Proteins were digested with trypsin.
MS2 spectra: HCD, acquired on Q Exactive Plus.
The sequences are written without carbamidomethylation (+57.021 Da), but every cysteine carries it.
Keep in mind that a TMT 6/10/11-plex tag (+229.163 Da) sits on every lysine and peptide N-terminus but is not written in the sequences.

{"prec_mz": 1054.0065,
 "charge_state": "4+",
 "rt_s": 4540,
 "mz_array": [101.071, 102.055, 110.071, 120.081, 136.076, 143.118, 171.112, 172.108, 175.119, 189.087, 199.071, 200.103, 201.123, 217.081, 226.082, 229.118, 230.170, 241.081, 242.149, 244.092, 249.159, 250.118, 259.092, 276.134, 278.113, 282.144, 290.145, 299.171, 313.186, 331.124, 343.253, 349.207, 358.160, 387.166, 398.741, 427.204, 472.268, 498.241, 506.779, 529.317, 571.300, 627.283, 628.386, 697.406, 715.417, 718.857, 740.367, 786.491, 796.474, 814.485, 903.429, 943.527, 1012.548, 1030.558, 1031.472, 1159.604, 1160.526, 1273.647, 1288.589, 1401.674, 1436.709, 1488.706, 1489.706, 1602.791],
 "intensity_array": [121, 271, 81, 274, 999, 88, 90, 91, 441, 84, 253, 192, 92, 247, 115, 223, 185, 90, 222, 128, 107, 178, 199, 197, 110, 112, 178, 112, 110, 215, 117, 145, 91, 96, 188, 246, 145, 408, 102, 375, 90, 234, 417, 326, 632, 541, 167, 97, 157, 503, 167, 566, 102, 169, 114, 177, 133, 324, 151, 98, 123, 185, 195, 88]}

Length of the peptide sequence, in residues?
34 residues.

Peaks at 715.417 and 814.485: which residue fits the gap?
The step is 99.068; valine (V) has residue mass 99.068 and matches it.

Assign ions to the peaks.
136.076 imm Y, 715.417 b5, 943.527 b7, 814.485 b6, 175.119 y1, 628.386 b4, 498.241 y4, 529.317 b3, 697.406 b5-H2O, 1273.647 b10, 120.081 imm F, 102.055 imm E, 199.071 ES-H2O internal, 217.081 ES internal, 427.204 y3, 627.283 y5, 229.118 EV internal, 242.149 IQ internal, 331.124 SEN internal, 259.092 EE internal, 276.134 FQ internal, 1489.706 y12 13C, 200.103 QA internal, 230.170 intact tag, 1488.706 y12, 290.145 y2, 250.118 NY-CO internal, 1159.604 b9, 1030.558 b8, 740.367 y6, 903.429 y7, 796.474 b6-H2O, 1288.589 y10, 1160.526 y9, 244.092 EN internal, 1436.709 b11, 101.071 imm Q, 343.253 b1, 226.082 EN-H2O internal, 299.171 QAV internal, 313.186 IQA internal, 278.113 NY internal, 1012.548 b8-H2O, 1401.674 y11, 786.491 a6, 201.123 LS internal, 172.108 QA-CO internal, 358.160 VEE internal, 171.112 AV internal, 241.081 EE-H2O internal, 143.118 AV-CO internal, 189.087 ES-CO internal, 110.071 imm H

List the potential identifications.
LGEVSVESENYIQAVEEFQACLSLQEQYLEAHDR, probability 0.99

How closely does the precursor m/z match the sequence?
Referenced to the computed m/z of 1054.0113, the error is -4.5 ppm.

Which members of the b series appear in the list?
b1, b3, b4, b5, b6, b7, b8, b9, b10 and b11.

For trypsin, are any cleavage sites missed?
None present.

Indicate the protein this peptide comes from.
Nuclear autoantigenic sperm protein (Nasp, Q99MD9), residues 534 to 567.